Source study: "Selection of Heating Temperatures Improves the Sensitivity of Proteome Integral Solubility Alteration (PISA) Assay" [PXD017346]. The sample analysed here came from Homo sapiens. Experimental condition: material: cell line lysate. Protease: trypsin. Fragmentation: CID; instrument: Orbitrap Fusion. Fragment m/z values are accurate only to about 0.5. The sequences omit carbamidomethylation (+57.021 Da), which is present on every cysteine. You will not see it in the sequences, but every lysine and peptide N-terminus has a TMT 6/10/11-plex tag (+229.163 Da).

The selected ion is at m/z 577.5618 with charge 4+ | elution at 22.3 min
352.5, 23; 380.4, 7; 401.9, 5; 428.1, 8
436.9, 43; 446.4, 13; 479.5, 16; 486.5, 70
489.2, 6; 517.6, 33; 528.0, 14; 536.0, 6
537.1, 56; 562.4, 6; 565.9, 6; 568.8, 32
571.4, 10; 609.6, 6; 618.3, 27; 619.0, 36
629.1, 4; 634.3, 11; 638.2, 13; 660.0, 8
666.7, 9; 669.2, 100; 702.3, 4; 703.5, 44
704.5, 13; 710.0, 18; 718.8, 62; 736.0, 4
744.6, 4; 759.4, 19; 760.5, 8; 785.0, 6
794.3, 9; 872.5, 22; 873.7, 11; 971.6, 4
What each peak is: 703.5 y4 | 352.5 y4²⁺ | 401.9 y5²⁺ | 517.6 y8²⁺ | 618.3 y10²⁺ | 669.2 y11²⁺ | 718.8 y12²⁺ | 702.3 b5 | 759.4 b6 | 872.5 b7 | 436.9 b7²⁺ | 971.6 b8 | 486.5 b8²⁺ | 537.1 b9²⁺ | 638.2 b11²⁺ | 666.7 b12²⁺ | 565.9 y9-H2O²⁺ | 660.0 y11-H2O²⁺ | 528.0 b9-H2O²⁺ | 571.4 b10-H2O²⁺ | 744.6 b14-H2O²⁺ | 704.5 y4 M+1 | 760.5 b6 M+1 | 873.7 b7 M+1
Proposed peptides:
#1 GQESAGIVTSDGSSVPT[-18.0106]FK [likely, 80%]
Neutral mass: 2306.218 Da